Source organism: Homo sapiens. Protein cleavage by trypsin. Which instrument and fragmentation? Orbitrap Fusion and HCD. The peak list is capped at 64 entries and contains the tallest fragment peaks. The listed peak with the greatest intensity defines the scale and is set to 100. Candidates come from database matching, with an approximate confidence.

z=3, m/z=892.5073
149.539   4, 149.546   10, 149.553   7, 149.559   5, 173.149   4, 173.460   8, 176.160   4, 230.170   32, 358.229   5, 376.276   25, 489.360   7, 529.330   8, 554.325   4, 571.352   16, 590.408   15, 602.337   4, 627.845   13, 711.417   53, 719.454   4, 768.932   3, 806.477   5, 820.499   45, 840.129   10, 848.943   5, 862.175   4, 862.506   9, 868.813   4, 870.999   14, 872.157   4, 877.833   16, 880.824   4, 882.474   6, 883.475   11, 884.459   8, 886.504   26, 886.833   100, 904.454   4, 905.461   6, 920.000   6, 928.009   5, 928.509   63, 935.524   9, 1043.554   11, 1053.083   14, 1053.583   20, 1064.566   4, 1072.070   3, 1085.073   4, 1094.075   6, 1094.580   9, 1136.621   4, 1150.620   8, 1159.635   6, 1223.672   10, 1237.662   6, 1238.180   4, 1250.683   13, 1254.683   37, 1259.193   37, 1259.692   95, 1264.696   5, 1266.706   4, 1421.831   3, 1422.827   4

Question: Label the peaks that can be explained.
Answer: 230.17 [intact tag], 358.23 [b1], 376.28 [y1], 489.36 [y2], 554.33 [b3-NH3], 571.35 [b3], 590.41 [y3], 602.34 [internal DK[TMT6plex]E], 627.85 [b9 2+], 711.42 [y8 2+], 719.45 [y4], 768.93 [y9 2+], 806.48 [b10 2+], 820.50 [y5], 848.94 [y10 2+], 871.00 [b11 2+], 886.50 [precursor-H2O 3+], 886.83 [precursor-NH3 3+], 920.00 [b12-NH3 2+], 928.51 [b12 2+], 935.52 [y6], 1043.55 [b14 2+], 1053.08 [y14 2+], 1053.58 [y14 2+ 13C], 1064.57 [y7], 1085.07 [b15-H2O 2+], 1094.08 [b15 2+], 1094.58 [b15 2+ 13C], 1150.62 [b16 2+], 1159.64 [y16 2+], 1237.66 [b9-NH3], 1254.68 [b9], 1421.83 [y8], 1422.83 [y8 13C]

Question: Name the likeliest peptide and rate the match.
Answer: [TMT6plex]-QGRPVVIC[Carbamidomethyl]DK[TMT6plex]EDTETIK[TMT6plex] (0.99)

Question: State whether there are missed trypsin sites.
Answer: Yes: after K10 (1 in all).

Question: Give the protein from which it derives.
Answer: Glutamine--fructose-6-phosphate aminotransferase [isomerizing] 1 (GFPT1, Q06210), residues 631 to 647.